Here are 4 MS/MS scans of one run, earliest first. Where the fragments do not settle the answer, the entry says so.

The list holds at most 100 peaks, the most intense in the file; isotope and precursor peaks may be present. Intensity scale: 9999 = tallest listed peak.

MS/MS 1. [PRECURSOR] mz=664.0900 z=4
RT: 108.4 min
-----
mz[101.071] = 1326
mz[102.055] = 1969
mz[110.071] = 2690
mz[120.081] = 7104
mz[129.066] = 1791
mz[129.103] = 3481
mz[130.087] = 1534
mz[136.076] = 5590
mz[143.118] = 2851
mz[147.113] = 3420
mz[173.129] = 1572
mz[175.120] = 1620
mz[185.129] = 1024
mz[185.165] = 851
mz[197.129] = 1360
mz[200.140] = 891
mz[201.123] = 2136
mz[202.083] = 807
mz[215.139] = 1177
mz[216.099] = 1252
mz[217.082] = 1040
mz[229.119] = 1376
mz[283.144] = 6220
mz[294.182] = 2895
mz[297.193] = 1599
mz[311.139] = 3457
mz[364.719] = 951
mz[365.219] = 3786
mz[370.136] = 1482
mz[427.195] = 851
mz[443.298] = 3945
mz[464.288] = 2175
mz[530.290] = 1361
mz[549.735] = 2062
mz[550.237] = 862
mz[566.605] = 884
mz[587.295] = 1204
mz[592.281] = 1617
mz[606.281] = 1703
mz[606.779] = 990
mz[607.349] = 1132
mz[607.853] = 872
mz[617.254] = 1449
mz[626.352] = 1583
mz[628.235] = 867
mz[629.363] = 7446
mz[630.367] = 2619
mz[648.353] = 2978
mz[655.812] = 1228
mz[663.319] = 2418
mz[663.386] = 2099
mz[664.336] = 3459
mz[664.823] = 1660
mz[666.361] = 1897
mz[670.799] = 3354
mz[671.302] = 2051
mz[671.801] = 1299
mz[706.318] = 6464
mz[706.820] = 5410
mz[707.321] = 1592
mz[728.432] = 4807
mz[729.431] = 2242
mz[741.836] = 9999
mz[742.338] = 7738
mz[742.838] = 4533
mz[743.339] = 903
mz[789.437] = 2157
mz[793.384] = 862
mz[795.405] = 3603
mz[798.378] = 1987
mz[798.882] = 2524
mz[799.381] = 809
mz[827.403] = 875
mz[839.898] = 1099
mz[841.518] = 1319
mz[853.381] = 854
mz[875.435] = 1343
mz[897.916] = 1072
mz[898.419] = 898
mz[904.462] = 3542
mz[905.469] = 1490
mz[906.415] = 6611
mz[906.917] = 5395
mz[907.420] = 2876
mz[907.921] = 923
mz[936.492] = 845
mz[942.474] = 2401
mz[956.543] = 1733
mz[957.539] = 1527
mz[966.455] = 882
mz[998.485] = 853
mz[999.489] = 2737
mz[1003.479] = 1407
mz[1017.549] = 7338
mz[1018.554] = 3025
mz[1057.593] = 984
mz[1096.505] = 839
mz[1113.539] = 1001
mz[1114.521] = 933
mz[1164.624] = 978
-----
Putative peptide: TDREDVHMNIEAALTDLVGEPAKK isolated at M+1
Posterior probability: 99%
Theoretical neutral mass: 2651.3225 Da; Precursor neutral mass: 2652.331 Da (M+1 peak)
Ions assigned: 102.055 [imm. E], 110.071 [imm. H], 129.103 [y1-H2O], 130.087 [y1-NH3], 147.113 [y1], 217.082 [b2], 297.193 [int PAK], 364.719 [y7(2+)], 365.219 [y7(2+) iso1], 427.195 [b7(2+)], 443.298 [y4], 549.735 [b9(2+)], 550.237 [b9(2+) iso1], 606.281 [b10(2+)], 606.779 [b10(2+) iso1], 617.254 [b5], 629.363 [y6], 630.367 [y6 iso1], 670.799 [b11(2+)], 671.302 [b11(2+) iso1], 671.801 [b11(2+) iso2], 706.318 [b12(2+)], 706.820 [b12(2+) iso1], 707.321 [b12(2+) iso2], 728.432 [y7], 729.431 [y7 iso1], 741.836 [b13(2+)], 742.338 [b13(2+) iso1], 742.838 [b13(2+) iso2], 743.339 [b13(2+) iso3], 793.384 [b22(3+)], 798.378 [b14(2+)], 798.882 [b14(2+) iso1], 799.381 [b14(2+) iso2], 839.898 [b15-H2O(2+)], 841.518 [y8], 853.381 [b7], 906.415 [b16(2+)], 906.917 [b16(2+) iso1], 907.420 [b16(2+) iso2], 907.921 [b16(2+) iso3], 956.543 [y9], 957.539 [y9 iso1], 1003.479 [b18-H2O(2+)], 1057.593 [y10]

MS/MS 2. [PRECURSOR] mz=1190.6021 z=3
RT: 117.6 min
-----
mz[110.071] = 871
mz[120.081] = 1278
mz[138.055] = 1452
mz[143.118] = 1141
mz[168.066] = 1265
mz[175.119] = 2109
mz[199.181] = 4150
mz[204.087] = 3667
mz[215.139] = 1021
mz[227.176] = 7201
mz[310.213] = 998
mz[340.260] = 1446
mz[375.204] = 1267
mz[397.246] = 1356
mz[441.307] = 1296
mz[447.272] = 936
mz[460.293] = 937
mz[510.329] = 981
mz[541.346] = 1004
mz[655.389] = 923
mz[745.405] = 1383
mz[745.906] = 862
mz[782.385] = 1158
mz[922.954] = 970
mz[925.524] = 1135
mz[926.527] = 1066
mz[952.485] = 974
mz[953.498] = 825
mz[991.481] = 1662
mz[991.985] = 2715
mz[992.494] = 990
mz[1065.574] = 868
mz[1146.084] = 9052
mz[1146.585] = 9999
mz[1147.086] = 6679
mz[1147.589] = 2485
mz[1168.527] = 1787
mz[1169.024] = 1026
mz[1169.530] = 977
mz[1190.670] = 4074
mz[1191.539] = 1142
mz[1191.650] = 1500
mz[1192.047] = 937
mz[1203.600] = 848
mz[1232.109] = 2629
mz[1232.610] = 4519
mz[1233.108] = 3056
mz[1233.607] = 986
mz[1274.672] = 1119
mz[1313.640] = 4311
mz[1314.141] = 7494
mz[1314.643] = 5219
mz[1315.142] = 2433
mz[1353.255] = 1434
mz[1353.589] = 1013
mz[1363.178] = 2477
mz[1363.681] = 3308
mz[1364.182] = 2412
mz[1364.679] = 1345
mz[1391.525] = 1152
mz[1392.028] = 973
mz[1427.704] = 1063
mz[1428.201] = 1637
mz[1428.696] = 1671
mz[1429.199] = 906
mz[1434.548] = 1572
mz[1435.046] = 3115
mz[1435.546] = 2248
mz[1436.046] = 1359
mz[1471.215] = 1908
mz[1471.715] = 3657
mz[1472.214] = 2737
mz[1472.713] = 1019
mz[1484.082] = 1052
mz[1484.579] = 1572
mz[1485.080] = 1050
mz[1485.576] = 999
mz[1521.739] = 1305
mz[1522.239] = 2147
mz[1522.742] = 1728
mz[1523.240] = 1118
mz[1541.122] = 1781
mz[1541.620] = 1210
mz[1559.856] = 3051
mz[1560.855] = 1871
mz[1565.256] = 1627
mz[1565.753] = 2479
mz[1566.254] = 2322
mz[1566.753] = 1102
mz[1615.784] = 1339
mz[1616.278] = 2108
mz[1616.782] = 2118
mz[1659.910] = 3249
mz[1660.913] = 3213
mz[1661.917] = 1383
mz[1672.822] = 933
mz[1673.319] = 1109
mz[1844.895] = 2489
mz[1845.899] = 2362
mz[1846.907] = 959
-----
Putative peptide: unidentified
Precursor neutral mass: 3568.784 Da

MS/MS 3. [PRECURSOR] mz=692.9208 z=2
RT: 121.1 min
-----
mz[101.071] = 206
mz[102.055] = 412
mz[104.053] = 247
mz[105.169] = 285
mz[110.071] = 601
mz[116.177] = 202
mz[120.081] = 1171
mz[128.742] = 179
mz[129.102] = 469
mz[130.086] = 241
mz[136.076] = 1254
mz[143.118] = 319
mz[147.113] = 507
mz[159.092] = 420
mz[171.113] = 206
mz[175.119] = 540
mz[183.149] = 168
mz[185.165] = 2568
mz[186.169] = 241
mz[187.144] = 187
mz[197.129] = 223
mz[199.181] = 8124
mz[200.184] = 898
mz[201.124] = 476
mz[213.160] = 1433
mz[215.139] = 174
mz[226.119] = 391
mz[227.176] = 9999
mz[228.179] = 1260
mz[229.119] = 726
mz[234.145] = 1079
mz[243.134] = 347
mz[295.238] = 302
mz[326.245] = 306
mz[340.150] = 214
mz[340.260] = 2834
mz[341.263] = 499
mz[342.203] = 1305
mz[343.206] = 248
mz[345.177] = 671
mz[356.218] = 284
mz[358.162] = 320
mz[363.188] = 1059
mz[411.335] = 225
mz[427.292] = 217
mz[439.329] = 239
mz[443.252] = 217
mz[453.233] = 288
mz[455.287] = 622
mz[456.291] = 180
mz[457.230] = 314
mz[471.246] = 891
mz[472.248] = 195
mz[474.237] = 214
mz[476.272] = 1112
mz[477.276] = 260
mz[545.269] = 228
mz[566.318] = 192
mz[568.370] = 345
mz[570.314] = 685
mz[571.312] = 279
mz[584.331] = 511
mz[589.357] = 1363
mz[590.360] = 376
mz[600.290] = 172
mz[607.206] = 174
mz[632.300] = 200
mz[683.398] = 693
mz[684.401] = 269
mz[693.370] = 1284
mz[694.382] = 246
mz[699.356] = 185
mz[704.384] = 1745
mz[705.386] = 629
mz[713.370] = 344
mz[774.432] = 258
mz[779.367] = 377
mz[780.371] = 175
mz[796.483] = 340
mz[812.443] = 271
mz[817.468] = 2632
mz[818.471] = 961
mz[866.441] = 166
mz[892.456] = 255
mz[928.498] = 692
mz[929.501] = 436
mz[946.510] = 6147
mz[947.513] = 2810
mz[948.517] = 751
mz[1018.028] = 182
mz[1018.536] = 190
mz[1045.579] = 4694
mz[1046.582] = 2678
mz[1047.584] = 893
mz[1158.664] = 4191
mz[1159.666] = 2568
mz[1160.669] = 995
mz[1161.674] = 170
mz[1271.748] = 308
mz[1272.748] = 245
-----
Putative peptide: no reliable match
Precursor neutral mass: 1383.827 Da

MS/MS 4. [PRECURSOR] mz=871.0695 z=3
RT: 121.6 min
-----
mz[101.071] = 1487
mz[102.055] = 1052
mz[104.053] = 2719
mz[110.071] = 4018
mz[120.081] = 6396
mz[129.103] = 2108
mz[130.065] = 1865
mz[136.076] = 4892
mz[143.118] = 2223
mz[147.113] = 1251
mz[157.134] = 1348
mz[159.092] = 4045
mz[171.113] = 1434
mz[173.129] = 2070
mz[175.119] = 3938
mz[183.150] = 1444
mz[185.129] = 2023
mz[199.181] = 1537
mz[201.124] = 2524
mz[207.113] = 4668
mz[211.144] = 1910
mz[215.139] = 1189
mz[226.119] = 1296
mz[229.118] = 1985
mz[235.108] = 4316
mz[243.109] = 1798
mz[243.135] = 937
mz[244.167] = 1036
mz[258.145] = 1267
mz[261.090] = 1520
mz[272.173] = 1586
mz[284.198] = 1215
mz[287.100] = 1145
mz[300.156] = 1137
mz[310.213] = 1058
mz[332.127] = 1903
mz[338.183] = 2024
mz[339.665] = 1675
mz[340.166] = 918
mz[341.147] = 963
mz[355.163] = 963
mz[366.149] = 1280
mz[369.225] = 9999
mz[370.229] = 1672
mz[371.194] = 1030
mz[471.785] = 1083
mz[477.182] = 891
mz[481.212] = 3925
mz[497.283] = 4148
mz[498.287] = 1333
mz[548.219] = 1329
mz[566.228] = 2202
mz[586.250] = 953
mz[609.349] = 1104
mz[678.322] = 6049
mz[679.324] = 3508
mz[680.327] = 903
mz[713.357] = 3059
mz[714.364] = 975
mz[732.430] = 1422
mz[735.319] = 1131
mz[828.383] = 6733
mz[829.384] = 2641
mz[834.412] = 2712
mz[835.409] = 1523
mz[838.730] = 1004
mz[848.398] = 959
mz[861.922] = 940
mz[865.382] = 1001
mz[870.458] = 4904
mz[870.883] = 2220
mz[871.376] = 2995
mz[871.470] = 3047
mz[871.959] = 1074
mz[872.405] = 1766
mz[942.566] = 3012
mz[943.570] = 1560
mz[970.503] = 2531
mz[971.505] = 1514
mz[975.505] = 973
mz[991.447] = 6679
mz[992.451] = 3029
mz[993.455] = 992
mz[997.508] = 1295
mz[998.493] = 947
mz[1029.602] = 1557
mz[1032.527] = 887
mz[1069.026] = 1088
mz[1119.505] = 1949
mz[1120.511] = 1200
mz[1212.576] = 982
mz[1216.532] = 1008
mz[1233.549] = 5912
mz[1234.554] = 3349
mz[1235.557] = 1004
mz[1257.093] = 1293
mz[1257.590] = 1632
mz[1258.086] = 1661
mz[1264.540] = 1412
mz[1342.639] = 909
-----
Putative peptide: SFMEAIDAIDNGINQYDTDQPPR isolated at M+1
Posterior probability: 95%
Theoretical neutral mass: 2609.1704 Da; Precursor neutral mass: 2610.187 Da (M+1 peak)
Ions assigned: 101.071 [imm. Q], 102.055 [imm. E], 104.053 [imm. M], 120.081 [imm. F], 136.076 [imm. Y], 143.118 [int GI-CO], 157.134 [int AI-CO], 171.113 [int GI], 175.119 [y1], 185.129 [int AI], 201.124 [int ID-CO], 207.113 [a2], 226.119 [int QP], 229.118 [int ID], 235.108 [b2], 243.109 [int NQ], 261.090 [int ME], 272.173 [y2], 287.100 [int DNG], 300.156 [int AID], 332.127 [int MEA], 341.147 [int DQP], 366.149 [b3], 369.225 [y3], 370.229 [y3 iso1], 371.194 [int AIDA], 477.182 [b4-H2O], 497.283 [y4], 498.287 [y4 iso1], 548.219 [b5-H2O], 566.228 [b5], 713.357 [y6], 714.364 [y6 iso1], 828.383 [y7], 829.384 [y7 iso1], 865.382 [b8], 991.447 [y8], 992.451 [y8 iso1], 993.455 [y8 iso2], 1119.505 [y9], 1120.511 [y9 iso1], 1216.532 [y10-NH3], 1233.549 [y10], 1234.554 [y10 iso1], 1235.557 [y10 iso2], 1264.540 [b12]

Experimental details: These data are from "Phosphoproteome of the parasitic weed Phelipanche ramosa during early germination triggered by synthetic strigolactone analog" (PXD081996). Conditions of this sample: organism: Phelipanche ramosa; material: seeds. Proteins were cut into peptides with trypsin. Instrument used: Orbitrap Exploris 240. Fragmentation used: HCD.